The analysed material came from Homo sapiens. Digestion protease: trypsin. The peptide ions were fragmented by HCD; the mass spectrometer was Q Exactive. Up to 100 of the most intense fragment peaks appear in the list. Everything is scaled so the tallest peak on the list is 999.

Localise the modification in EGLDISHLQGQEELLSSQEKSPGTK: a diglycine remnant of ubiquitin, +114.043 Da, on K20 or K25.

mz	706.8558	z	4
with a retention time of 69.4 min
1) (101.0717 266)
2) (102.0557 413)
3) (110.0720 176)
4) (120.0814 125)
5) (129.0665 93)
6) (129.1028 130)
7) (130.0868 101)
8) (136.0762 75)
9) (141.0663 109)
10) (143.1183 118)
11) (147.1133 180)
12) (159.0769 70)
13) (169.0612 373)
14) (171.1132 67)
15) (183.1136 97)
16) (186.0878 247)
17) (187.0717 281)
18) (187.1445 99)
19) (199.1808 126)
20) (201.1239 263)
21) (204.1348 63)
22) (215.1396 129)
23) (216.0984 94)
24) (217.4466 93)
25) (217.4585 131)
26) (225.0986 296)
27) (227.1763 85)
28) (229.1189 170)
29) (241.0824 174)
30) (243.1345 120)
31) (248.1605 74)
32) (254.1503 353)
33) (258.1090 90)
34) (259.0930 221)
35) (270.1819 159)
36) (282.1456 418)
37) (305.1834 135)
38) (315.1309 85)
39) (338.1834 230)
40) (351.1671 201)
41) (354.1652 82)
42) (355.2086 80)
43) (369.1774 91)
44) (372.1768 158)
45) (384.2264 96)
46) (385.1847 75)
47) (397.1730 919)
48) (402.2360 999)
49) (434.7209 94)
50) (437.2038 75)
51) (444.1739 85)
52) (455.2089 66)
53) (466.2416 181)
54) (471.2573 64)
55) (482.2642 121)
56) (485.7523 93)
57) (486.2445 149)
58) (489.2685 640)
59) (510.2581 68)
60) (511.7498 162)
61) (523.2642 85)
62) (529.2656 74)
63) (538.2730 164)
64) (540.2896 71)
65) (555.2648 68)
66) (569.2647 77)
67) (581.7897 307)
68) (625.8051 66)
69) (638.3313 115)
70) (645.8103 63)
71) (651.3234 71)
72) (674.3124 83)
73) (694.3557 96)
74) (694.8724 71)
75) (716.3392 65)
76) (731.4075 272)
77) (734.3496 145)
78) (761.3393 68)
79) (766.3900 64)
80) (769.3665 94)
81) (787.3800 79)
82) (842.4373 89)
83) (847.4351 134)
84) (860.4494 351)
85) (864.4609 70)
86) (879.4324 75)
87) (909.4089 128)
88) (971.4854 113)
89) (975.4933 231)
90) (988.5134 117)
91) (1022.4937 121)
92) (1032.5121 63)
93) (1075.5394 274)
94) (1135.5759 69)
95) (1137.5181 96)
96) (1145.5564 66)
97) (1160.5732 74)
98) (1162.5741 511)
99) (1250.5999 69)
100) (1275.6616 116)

K20, not K25, is consistent with y1 at 147.1133, y4 at 402.2360 and y5 at 489.2685. site: K20 | peptide: EGLDISHLQGQEELLSSQEK[GG]SPGTK.

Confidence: 99%
Explained peaks:
y1 147.1133
y2 248.1605
y3 305.1834
y4 402.2360
y5 489.2685
y6 731.4075
y7 860.4494
y8 988.5134
y9 1075.5394
y9(2+) 538.2730
y10 1162.5741
y10(2+) 581.7897
y11 1275.6616
y11(2+) 638.3313
y12(2+) 694.8724
y20(3+) 766.3900
b2 187.0717
y1-18 129.1028
y1-17 130.0868
y4-18 384.2264
y5-18 471.2573
y8-17 971.4854
y8-18(2+) 485.7523
y8-17(2+) 486.2445
y9-18(2+) 529.2656
y10-17 1145.5564
y15-17(2+) 879.4324
b2-18 169.0612
b3-18 282.1456
b4-18 397.1730
b5-18 510.2581
b7-18 734.3496
b8-18 847.4351
b9-18 975.4933
b10-18 1032.5121
b11-18 1160.5732
b12-17(2+) 645.8103
a1 102.0557
a2 159.0769
internal-GL-28 143.1183
internal-GL 171.1132
internal-IS-18 183.1136
internal-QG 186.0878
internal-LL-28 199.1808
internal-IS 201.1239
internal-EL-28 215.1396
internal-SQ 216.0984
internal-SH 225.0986
internal-LL 227.1763
internal-LD 229.1189
internal-EE-18 241.0824
internal-EL 243.1345
internal-QE 258.1090
internal-EE 259.0930
internal-GQE 315.1309
internal-ISH 338.1834
internal-EEL-18 354.1652
internal-EEL 372.1768
internal-GQEE 444.1739
internal-SHLQ 466.2416
Q immonium 101.0717
H immonium 110.0720